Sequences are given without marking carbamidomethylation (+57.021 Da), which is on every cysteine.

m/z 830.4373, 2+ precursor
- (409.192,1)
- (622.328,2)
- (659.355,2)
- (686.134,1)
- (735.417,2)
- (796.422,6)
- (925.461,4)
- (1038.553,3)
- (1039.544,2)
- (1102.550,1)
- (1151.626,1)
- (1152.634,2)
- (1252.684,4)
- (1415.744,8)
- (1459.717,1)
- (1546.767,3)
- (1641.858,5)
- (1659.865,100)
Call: IMYTILEHTFHVR
Certainty: 0.99
Other contenders: none close
Modified residues: none
Calculated mass: 1658.8603 Da
Share of listed intensity explained: 93%
Bond coverage: 9 of 12
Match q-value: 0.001
Organism: Mus musculus
Residues whose order the peaks leave open: F10-R13
Peak labels: 1659.87 (precursor); 1415.74 (y11); 796.42 (y6); 1252.68 (y10); 925.46 (y7); 1038.55 (y8); 1546.77 (y12); 622.33 (b5); 1152.63 (y9+i); 659.36 (y5); 735.42 (b6); 1151.63 (y9); 1102.55 (b9)

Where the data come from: This sample is of Mus musculus origin. Peptides were generated by digestion with trypsin. The mass spectrometer used for acquisition was timsTOF Pro. Multiply charged fragments may be listed at their singly charged m/z, since the data were charge-deconvoluted.